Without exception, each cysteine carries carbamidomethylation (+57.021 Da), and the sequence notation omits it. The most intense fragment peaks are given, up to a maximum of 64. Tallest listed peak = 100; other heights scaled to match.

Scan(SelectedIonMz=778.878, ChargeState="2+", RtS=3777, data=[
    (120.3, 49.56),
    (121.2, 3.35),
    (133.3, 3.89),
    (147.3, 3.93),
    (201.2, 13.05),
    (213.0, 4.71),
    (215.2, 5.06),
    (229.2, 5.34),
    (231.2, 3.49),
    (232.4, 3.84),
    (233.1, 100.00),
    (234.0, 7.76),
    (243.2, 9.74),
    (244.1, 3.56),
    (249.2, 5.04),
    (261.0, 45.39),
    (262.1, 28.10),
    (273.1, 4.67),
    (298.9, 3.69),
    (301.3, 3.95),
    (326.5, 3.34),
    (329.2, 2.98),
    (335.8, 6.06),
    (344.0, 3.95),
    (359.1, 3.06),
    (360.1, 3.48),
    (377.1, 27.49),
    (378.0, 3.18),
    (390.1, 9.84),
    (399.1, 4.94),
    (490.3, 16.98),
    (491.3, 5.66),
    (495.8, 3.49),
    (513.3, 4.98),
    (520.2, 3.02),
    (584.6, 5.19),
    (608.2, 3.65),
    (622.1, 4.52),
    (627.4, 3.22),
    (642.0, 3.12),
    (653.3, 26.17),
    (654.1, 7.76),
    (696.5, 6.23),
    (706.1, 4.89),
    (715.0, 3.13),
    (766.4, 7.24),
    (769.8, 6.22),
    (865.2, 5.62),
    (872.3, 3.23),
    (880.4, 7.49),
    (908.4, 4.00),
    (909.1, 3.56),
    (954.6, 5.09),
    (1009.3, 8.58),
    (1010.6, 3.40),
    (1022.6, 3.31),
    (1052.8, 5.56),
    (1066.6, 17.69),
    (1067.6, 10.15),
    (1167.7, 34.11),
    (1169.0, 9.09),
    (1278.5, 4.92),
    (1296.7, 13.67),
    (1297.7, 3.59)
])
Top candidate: FLETGENLYIDDK, probability 99%
Modified residues: none
Molecular formula: C70H105N15O25
Share of listed intensity explained: 56%
Bonds covered: 10 of 12
Precursor neutral mass: 1555.741 Da
Order taken from the database: F1-L2
Peak labels:
mz,ion
147.3,y1
377.1,y3
490.3,y4
653.3,y5
766.4,y6
880.4,y7
1009.3,y8
1066.6,y9
1167.7,y10
1296.7,y11
261.0,b2
390.1,b3
359.1,y3-H2O
360.1,y3-NH3
243.2,b2-H2O
233.1,a2
520.2,a5
769.8,p-H2O++
378.0,y3 iso1
654.1,y5 iso1
1297.7,y11 iso1

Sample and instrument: Biological source: Methylorubrum extorquens PA1. The sample: strain: PA1; material: bacterial cells. Digestion of the proteins employed trypsin. Spectra from Orbitrap Fusion, fragmentation method HCD. Low-resolution MS/MS; allow 0.5 m/z on fragment masses.